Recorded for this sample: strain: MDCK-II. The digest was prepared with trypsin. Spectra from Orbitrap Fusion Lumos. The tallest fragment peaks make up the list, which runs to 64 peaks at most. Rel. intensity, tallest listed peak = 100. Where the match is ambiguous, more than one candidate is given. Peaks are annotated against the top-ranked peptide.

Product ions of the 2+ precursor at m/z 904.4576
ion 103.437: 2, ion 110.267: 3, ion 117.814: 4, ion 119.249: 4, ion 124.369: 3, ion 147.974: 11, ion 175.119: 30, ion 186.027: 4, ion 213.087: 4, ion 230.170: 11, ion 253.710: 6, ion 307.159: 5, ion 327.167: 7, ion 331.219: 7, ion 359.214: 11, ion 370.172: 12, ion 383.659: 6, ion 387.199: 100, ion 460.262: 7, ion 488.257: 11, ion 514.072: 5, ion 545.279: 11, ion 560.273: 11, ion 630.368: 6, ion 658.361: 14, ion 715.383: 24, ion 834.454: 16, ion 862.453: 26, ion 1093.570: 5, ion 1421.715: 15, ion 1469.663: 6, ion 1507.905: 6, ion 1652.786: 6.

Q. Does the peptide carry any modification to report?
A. Yes (a TMT 6/10/11-plex tag on the N-terminus).

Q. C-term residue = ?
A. R (arginine).

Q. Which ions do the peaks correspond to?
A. y1 at 175.12 | int DP at 213.09 | tag ion at 230.17 | a1 at 331.22 | b1 at 359.21 | y3-NH3 at 370.17 | y3 at 387.20 | a2 at 460.26 | b2 at 488.26 | b3 at 545.28 | int PSFLD at 560.27 | a4 at 630.37 | b4 at 658.36 | b5 at 715.38 | a6 at 834.45 | b6 at 862.45 | b11 at 1421.72

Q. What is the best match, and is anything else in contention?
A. [TMT6plex]-EEGLGFPSFLDPDR
ID confidence: confident